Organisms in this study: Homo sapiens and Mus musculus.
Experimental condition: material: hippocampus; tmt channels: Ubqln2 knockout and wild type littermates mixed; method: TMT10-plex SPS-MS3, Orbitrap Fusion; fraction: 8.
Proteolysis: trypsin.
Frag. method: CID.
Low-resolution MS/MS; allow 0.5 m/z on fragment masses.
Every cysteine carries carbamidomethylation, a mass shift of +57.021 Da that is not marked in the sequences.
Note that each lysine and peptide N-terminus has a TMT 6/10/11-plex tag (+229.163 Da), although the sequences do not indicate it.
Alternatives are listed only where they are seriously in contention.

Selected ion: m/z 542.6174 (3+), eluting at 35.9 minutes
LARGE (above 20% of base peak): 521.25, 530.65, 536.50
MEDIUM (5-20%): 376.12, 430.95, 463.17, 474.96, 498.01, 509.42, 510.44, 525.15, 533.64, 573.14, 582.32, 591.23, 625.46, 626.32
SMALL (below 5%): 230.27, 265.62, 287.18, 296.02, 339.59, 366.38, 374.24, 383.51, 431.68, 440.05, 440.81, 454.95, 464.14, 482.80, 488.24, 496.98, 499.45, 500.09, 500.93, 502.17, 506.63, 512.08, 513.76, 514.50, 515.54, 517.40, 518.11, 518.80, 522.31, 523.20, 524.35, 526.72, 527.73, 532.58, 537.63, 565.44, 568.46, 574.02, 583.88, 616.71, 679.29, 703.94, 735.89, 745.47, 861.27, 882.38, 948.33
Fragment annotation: y1 = 376.12 | y2 = 463.17 | y3 = 591.23 | b5 = 861.27 | b7++ = 518.11 | b8++ = 582.32 | b7-H2O++ = 509.42 | p-H2O+++ = 536.50 | y2 13C = 464.14
First choice: HSFMESSQSK
Conf.: very strong
Formula: C64[13C]8H114N16[15N]2O22S; Precursor mass error: +1.2 ppm; Cleavages seen: 4 of 9